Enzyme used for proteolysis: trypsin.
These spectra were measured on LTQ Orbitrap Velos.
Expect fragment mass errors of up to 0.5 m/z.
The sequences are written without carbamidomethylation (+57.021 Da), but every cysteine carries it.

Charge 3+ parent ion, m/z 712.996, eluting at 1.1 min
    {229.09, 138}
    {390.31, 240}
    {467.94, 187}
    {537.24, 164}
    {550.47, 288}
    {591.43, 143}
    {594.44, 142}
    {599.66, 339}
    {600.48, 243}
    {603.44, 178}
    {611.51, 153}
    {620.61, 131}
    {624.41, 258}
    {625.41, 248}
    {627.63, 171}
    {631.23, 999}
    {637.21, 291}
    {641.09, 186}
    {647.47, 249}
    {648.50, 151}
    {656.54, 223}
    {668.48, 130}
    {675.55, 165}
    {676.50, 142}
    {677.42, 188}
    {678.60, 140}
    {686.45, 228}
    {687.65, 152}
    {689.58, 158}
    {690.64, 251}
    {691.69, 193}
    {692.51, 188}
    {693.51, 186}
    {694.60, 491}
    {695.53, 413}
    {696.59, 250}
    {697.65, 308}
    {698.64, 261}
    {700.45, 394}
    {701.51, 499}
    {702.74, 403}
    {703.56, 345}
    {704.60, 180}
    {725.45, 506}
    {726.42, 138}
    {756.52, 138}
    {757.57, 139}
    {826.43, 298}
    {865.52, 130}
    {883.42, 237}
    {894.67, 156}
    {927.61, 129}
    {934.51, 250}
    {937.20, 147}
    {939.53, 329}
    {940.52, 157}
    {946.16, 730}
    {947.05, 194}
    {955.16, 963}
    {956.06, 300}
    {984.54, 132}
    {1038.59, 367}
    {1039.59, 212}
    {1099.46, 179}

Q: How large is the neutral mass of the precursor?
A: Multiplying (m/z − 1.00728) by 3 gives a neutral mass of 2135.966 Da.

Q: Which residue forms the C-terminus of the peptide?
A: The residue is arginine (R).

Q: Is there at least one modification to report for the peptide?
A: Yes. To be listed: oxidation on M16.

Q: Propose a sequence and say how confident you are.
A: VEPWNVTLVDTGDSSM[Oxidation]TGGR [firm, 99%]

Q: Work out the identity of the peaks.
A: 390.31 y4, 537.24 y5, 624.41 y6, 883.42 y9, 984.54 y10, 1099.46 y11, 550.47 y11^2, 599.66 y12^2, 756.52 y15^2, 955.16 y18^2, 229.09 b2, 725.45 b6, 939.53 b8, 1038.59 b9, 757.57 b14^2, 647.47 b12-H2O^2 or y13-H2O^2, 656.54 y13^2 or b12^2, 826.43 y8 or b7, 726.42 b6 iso1, 940.52 b8 iso1, 1039.59 b9 iso1